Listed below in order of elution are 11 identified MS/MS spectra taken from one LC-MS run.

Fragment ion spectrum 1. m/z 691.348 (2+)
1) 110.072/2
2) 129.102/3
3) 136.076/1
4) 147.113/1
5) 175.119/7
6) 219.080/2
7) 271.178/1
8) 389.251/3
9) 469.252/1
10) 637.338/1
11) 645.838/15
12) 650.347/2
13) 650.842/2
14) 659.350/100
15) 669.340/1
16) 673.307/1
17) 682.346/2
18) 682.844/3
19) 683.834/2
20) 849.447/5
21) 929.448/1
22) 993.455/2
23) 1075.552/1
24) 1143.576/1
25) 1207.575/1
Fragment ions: parent-CH4SO²⁺ (659.350), y1 (175.119), y7 (849.447), parent-H2O²⁺ M+1 (682.844), y3 (389.251), parent-H2O²⁺ (682.346), b2 (219.080), b9 (993.455), b9-CH4SO (929.448), b11 (1207.575), y9-NH3 (1075.552), b11-CH4SO (1143.576), y2-NH3 (271.178), immonium Y (136.076), b5-CH4SO (469.252)
Assignment: M(+15.99)AASRPYAETIR
Posterior probability: 0.90
Calculated mass: 1380.6820 Da; Backbone bonds with an ion: 4 of 11; From protein: ATP synthase gamma chain (atpG, Q7NA93); Order not shown by the fragments: M1-A2, A3-R5, P6-E9, T10-I11

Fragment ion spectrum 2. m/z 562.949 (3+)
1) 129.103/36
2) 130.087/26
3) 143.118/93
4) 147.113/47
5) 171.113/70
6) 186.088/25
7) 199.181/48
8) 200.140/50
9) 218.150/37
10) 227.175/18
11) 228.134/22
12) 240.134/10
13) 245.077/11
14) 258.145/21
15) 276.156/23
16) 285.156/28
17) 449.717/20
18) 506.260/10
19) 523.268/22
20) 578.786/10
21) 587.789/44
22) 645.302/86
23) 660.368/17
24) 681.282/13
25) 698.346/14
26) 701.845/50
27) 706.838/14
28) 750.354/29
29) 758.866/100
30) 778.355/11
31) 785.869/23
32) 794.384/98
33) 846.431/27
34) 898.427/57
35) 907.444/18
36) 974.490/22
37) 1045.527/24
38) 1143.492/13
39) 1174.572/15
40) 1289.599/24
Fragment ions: y13²⁺ (758.866), y14²⁺ (794.384), a2 (143.118), y11²⁺ (645.302), b2 (171.113), y12²⁺ (701.845), NL-CO internal (200.140), y1 (147.113), y10²⁺ (587.789), y1-H2O (129.103), y13-NH3²⁺ (750.354), b3 (285.156), y7 (846.431), y1-NH3 (130.087), AN internal (186.088), y11 (1289.599), y9 (1045.527), y2 (276.156), y14-NH3²⁺ (785.869), y8 (974.490), NL internal (228.134), y9²⁺ (523.268), y2-H2O (258.145), y5 (660.368), y10 (1174.572), DE internal (245.077), y10-H2O²⁺ (578.786)
Assignment: VANLDEAQADREVEK
Posterior probability: 0.99
Calculated mass: 1685.8220 Da; Backbone bonds with an ion: 11 of 14; From protein: Glycine--tRNA ligase beta subunit (glyS, Q7MB99); Order not shown by the fragments: A9-D10, R11-V13

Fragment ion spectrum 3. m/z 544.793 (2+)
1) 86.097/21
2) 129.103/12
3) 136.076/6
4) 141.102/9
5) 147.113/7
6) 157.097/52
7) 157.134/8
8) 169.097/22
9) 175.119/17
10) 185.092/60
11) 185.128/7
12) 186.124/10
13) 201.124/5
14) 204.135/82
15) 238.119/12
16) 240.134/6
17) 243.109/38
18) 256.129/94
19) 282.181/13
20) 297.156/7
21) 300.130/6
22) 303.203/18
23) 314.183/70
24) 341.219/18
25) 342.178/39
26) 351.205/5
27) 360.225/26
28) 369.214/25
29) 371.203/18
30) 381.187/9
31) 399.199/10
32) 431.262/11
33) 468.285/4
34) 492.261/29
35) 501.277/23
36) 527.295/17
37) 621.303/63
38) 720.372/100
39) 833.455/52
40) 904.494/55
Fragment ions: y6 (720.372), b3 (256.129), y5 (621.303), b2 (185.092), y8 (904.494), a2 (157.097), y7 (833.455), y4 (492.261), b4 (369.214), y9²⁺ (501.277), PA internal (169.097), immonium L/I (86.097), a4 (341.219), y1 (175.119), PAL internal (282.181), b3-H2O (238.119), PA-CO internal (141.102), AL-CO internal (157.134), AL internal (185.128), b4-H2O (351.205), b5 (468.285)
Assignment: SPALVESMVR
Posterior probability: 0.99
Calculated mass: 1087.5696 Da; Backbone bonds with an ion: 7 of 9; From protein: tRNA pseudouridine synthase B (truB, Q7MAY1); Order not shown by the fragments: S7-V9

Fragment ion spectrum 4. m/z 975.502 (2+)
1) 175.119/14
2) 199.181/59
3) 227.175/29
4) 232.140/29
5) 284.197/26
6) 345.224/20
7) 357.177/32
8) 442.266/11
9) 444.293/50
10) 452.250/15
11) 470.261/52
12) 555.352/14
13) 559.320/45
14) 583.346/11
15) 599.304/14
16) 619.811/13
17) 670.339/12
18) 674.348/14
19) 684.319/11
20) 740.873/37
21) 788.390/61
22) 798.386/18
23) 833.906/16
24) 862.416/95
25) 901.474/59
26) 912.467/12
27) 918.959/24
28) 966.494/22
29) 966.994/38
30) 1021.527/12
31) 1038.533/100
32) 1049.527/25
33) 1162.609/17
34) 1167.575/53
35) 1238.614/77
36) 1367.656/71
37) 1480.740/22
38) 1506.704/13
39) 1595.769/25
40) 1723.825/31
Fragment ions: y9 (1038.533), y16²⁺ (862.416), y11 (1238.614), y12 (1367.656), y7 (788.390), y8 (901.474), a2 (199.181), y10 (1167.575), b5 (470.261), y4 (444.293), y5 (559.320), parent-NH3²⁺ (966.994), y13²⁺ (740.873), IGAD internal (357.177), y16 (1723.825), b2 (227.175), y2 (232.140), b3 (284.197), y14 (1595.769), b10 (1049.527), y17²⁺ (918.959), y13 (1480.740), parent-H2O²⁺ (966.494), y3 (345.224), y14²⁺ (798.386), b11 (1162.609), y15²⁺ (833.906), b5-H2O (452.250), y6 (674.348), y1 (175.119), a6 (555.352), b14 (1506.704), y11²⁺ (619.811), a10 (1021.527), b9 (912.467), b6 (583.346), a5 (442.266)
Assignment: LIGADIEAEHLNDDVLGR
Posterior probability: 0.99
Calculated mass: 1948.9854 Da; Backbone bonds with an ion: 17 of 17; From protein: IS1634-like element ISPlu4 family transposase (GPY51_00370, A0A6L9JH42); Order not shown by the fragments: none

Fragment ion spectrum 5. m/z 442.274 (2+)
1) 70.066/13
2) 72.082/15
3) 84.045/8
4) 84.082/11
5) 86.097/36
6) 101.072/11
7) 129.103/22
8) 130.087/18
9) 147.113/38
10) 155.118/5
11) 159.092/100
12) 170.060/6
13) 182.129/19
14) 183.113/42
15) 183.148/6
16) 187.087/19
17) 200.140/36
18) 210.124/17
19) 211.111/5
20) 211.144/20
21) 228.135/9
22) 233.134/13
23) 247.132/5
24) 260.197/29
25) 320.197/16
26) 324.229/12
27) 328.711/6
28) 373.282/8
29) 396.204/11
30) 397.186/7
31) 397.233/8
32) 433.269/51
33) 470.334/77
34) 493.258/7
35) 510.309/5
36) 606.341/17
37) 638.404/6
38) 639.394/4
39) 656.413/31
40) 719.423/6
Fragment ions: immonium W (159.092), y4 (470.334), parent-H2O²⁺ (433.269), y1 (147.113), immonium L/I (86.097), a2 (200.140), y5 (656.413), y2 (260.197), y1-H2O (129.103), PL internal (211.144), y1-NH3 (130.087), b5-H2O (606.341), b2-H2O (210.124), y5-NH3²⁺ (320.197), immonium V (72.082), immonium P (70.066), PLL internal (324.229), immonium K-NH3 (84.082), a1 (101.072), b3-H2O (396.204), b2 (228.135), y3 (373.282), immonium Q-NH3 (84.045), b3-NH3 (397.186), b4-H2O (493.258), PL-CO internal (183.148), b6-H2O (719.423), y5²⁺ (328.711), WPLL internal (510.309), b2-NH3 (211.111)
Assignment: QVWPLLK
Posterior probability: 0.99
Calculated mass: 882.5327 Da; Backbone bonds with an ion: 5 of 6; From protein: Zinc-binding dehydrogenase (GPY51_04005, A0A6L9JMU7); Order not shown by the fragments: Q1-V2

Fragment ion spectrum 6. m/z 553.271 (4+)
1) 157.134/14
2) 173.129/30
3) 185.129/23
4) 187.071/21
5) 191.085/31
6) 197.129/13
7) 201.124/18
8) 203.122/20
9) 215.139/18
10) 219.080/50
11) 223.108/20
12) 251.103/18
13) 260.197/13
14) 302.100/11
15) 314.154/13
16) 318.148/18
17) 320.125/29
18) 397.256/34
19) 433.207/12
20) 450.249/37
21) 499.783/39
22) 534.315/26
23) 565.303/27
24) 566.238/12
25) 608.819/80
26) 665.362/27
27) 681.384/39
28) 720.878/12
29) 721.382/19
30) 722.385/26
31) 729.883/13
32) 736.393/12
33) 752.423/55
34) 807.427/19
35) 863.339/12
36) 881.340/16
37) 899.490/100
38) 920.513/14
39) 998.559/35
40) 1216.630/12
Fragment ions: y7 (899.490), y10²⁺ (608.819), y6 (752.423), SM internal (219.080), y8²⁺ (499.783), y5 (681.384), y7²⁺ (450.249), y8 (998.559), y3 (397.256), SM-CO internal (191.085), SL-CO internal (173.129), b3-H2O (320.125), y9²⁺ (565.303), y11²⁺ (665.362), y4 (534.315), GE internal (187.071), a2 (223.108), y12-H2O²⁺ M+1 (721.382), SMV internal (318.148), SL internal (201.124), b2 (251.103), y2 (260.197), y12²⁺ (729.883), b8-H2O (863.339), y12-H2O²⁺ (720.878), y10 (1216.630), b4-H2O (433.207), DGE internal (302.100)
Assignment: YSSLDGEELSMVFAFHHLK
Posterior probability: 0.99
Calculated mass: 2209.0514 Da; Backbone bonds with an ion: 12 of 18; From protein: Alpha,alpha-phosphotrehalase (treC, A0A6L9JQR8); Order not shown by the fragments: Y1-S2, S3-E7, L18-K19

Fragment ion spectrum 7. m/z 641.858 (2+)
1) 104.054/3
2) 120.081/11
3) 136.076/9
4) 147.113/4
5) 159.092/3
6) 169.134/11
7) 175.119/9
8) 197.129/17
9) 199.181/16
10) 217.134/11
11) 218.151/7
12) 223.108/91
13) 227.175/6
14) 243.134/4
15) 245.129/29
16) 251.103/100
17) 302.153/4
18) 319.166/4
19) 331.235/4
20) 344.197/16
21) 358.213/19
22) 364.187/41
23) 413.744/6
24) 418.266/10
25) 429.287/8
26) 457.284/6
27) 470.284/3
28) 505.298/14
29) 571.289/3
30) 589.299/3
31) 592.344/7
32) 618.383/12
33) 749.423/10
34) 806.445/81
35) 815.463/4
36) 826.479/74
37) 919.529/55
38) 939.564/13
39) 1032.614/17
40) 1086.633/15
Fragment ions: b2 (251.103), a2 (223.108), y8 (806.445), y9 (919.529), b3 (364.187), ML internal (245.129), y10 (1032.614), II-CO internal (199.181), y5 (505.298), y6 (618.383), ML-CO internal (217.134), y7 (749.423), y4 (418.266), immonium Y (136.076), y2 (218.151), II internal (227.175), y1 (147.113), y3 (331.235), IGM internal (302.153), immonium M (104.054)
Assignment: SYIIGMLSSLAK
Posterior probability: 0.99
Calculated mass: 1281.7003 Da; Backbone bonds with an ion: 10 of 11; From protein: Cytosol non-specific dipeptidase (pepD, A0A6L9JLP9); Order not shown by the fragments: S1-Y2
Likely also present: VPFLPVNLIDR, 2+, precursor 641.88. Ions: y1 (175.119), b2 (197.129), b3 (344.197), b4 (457.284), y7 (826.479), y8 (939.564), y9 (1086.633)

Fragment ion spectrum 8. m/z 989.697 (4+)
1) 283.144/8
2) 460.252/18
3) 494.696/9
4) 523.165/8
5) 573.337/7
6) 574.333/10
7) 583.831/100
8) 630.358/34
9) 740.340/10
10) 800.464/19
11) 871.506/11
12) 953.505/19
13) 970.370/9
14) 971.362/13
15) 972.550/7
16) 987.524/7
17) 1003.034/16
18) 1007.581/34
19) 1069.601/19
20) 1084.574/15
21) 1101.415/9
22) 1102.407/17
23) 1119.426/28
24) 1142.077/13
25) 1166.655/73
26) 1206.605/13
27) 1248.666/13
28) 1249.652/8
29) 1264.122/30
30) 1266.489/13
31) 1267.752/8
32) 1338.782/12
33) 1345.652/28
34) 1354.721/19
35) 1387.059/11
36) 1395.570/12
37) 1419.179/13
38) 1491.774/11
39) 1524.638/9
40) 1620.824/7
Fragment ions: y12²⁺ (583.831), y12 (1166.655), y6 (630.358), y24²⁺ (1264.122), y25²⁺ (1345.652), b10 (1119.426), y8 (800.464), y11 (1069.601), y19²⁺ (953.505), y14 (1354.721), y4 (460.252), b10-NH3 (1102.407), y20²⁺ (1003.034), y21²⁺ (1084.574), y22²⁺ (1142.077), b11 (1266.489), y26²⁺ (1419.179), b9-NH3 (971.362), y23²⁺ (1206.605), b24²⁺ (1395.570), y15 (1491.774), y9 (871.506), b24-NH3²⁺ (1387.059), b10-H2O (1101.415), b9²⁺ (494.696), b9-H2O (970.370), YDED internal (523.165), y10 (972.550), y16 (1620.824), y5 (573.337)
Assignment: QKDEGDDEAMFYDEDYVTALEHGMPPTAGLGIGIDR
Posterior probability: 0.99
Calculated mass: 3954.7564 Da; Backbone bonds with an ion: 20 of 35; From protein: Lysine--tRNA ligase (lysS, Q7N1C8); Order not shown by the fragments: Q1-A9, T18-L20, G23-M24, G29-L30, G33-R36

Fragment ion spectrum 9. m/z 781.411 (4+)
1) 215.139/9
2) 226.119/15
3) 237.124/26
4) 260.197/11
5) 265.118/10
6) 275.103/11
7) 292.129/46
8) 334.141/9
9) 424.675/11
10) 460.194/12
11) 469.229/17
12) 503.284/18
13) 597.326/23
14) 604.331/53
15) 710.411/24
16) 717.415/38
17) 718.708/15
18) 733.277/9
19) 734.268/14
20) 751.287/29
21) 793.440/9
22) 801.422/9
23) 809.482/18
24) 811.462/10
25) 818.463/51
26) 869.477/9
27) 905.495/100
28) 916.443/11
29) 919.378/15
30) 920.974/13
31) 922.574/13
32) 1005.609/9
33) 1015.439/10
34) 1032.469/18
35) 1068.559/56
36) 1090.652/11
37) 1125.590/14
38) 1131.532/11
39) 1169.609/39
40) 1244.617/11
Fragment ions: y8 (905.495), y9 (1068.559), y5 (604.331), y7 (818.463), b2 (292.129), y10 (1169.609), y6 (717.415), b6 (751.287), TY-CO internal (237.124), y4 (503.284), b9 (1032.469), PIEE internal (469.229), b8 (919.378), b6-NH3 (734.268), b16²⁺ (920.974), y2 (260.197), b2-NH3 (275.103), b11 (1244.617), b10 (1131.532), TY internal (265.118), b9-NH3 (1015.439), b6-H2O (733.277), IT internal (215.139)
Assignment: YQTEDNPALVIKPIEEITYSTLTNELK
Posterior probability: 0.99
Calculated mass: 3121.6071 Da; Backbone bonds with an ion: 15 of 26; From protein: Hemin-degrading factor (GPY51_01925, A0A6L9JJ53); Order not shown by the fragments: Y1-Q2, T3-N6, P7-A8, K12-E16, N24-E25, L26-K27

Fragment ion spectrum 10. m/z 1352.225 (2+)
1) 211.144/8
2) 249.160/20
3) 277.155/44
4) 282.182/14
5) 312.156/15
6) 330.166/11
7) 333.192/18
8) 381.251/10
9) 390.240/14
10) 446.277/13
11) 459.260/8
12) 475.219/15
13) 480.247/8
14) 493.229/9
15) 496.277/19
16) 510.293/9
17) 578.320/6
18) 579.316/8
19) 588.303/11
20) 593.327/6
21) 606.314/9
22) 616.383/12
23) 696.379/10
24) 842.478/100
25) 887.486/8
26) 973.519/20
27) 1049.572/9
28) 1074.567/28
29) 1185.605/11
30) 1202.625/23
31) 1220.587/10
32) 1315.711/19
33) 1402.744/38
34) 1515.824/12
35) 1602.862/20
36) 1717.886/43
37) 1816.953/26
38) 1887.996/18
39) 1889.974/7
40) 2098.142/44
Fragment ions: y7 (842.478), b2 (277.155), y19 (2098.142), y15 (1717.886), y12 (1402.744), y9 (1074.567), y16 (1816.953), y10 (1202.625), y8 (973.519), a2 (249.160), y14 (1602.862), PLAVD internal (496.277), y11 (1315.711), y17 (1887.996), y2 (333.192), LSE-H2O internal (312.156), b3 (390.240), PLA internal (282.182), y3 (446.277), y5 (616.383), y13 (1515.824), LSE internal (330.166), y10-NH3 (1185.605), b5-H2O (588.303), PEGLLW internal (696.379), PLAV internal (381.251), y19²⁺ (1049.572), PEGLL internal (510.293), YLSE internal (493.229), b5 (606.314), b4-H2O (459.260), b8 (887.486), PL internal (211.144), a5 (578.320)
Assignment: LYLSEPLAVDSLSLQTMPEGLLWK
Posterior probability: 0.99
Calculated mass: 2702.4241 Da; Backbone bonds with an ion: 17 of 23; From protein: Lipoprotein-releasing ABC transporter permease subunit LolC (lolC, A0A6L9JI09); Order not shown by the fragments: L1-Y2, S4-E5, P6-L7, P18-E19, G20-L21, W23-K24

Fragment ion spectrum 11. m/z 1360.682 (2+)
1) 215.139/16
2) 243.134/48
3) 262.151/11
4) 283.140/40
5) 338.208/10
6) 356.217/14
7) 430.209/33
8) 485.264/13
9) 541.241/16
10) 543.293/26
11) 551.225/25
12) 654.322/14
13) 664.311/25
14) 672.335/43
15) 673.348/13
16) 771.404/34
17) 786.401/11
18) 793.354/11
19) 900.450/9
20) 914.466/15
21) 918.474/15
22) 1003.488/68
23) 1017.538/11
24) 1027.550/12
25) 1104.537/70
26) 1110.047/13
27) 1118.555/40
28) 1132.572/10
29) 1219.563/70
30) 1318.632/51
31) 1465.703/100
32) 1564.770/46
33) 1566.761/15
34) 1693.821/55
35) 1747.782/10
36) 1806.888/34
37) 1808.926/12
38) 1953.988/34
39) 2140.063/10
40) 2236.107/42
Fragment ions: y12 (1465.703), y10 (1219.563), y9 (1104.537), y8 (1003.488), y14 (1693.821), y11 (1318.632), b2 (243.134), y13 (1564.770), PGQFIE internal (672.335), y19 (2236.107), PGQ internal (283.140), y19²⁺ (1118.555), y15 (1806.888), PGQF internal (430.209), PGQFI internal (543.293), y5 (664.311), y4 (551.225), a2 (215.139), b8 (914.466), b3 (356.217), y19-NH3²⁺ (1110.047), PGQFIE internal M+1 (673.348), b4 (485.264), b9 (1027.550), y2 (262.151), y6 (793.354), b3-H2O (338.208)
Assignment: ELLEPGQFIEVFVDTPLEIC(+57.02)ESR
Posterior probability: 0.99
Calculated mass: 2719.3415 Da; Backbone bonds with an ion: 15 of 22; From protein: Adenylyl-sulfate kinase (cysC, A0A6L9JRU9); Order not shown by the fragments: E1-L2, P5-F8, P16-L17, C20-E21, S22-R23

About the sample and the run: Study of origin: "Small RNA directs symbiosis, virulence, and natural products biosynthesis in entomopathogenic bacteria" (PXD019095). The sample originates from Photorhabdus laumondii. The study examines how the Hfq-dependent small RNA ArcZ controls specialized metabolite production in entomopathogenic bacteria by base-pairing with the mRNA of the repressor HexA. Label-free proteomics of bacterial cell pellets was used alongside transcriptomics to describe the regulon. Proteins were digested with trypsin. Run on Q Exactive.